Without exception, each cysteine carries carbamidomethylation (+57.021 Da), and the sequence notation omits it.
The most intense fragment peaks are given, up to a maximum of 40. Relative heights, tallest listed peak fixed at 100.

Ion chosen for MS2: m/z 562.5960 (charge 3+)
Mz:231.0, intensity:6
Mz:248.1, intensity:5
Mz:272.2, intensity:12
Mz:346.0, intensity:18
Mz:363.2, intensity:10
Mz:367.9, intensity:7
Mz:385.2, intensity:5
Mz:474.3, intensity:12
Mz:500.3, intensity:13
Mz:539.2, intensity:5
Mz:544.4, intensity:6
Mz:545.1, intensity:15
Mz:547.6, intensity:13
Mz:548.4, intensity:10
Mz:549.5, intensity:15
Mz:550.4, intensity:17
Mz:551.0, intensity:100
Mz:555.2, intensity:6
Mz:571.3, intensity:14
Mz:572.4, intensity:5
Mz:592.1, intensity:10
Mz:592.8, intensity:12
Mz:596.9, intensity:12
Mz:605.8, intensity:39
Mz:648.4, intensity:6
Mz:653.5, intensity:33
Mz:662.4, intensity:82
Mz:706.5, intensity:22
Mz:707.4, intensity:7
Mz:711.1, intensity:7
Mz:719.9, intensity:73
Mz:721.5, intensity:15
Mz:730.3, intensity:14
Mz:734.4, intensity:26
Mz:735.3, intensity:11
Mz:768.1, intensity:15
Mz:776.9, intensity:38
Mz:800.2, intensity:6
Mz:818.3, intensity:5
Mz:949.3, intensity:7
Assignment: M[+15.9949]SPSPSQSMYADIPR picked at isotope +3
Posterior probability: 0.70
Alternatives: MSPSPSQSM[+15.9949]YADIPR picked at isotope +3 (prob. 0.10)
The doubt is over which residue is modified.
Matched peaks for the first candidate: 272.2 -> y2, 367.9 -> y6^2+, 385.2 -> y3, 500.3 -> y4, 547.6 -> b10-H2O^2+, 571.3 -> y5, 572.4 -> y5 M+1, 592.1 -> b11^2+, 706.5 -> b13^2+, 734.4 -> y6, 735.3 -> y6 M+1, 818.3 -> b8, 949.3 -> b9

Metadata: The sample was sourced from Arabidopsis thaliana. The study maps in vivo phosphorylation sites of the phototropism signalling protein NPH3 in Arabidopsis. YFP-tagged NPH3 was immunoprecipitated from transgenic plants, apparently kept in darkness or exposed to blue light, and analysed by LC-MS/MS. The digesting enzyme was trypsin. Analysis was carried out on LTQ Orbitrap. MS2 resolution: low (0.5 m/z tolerance).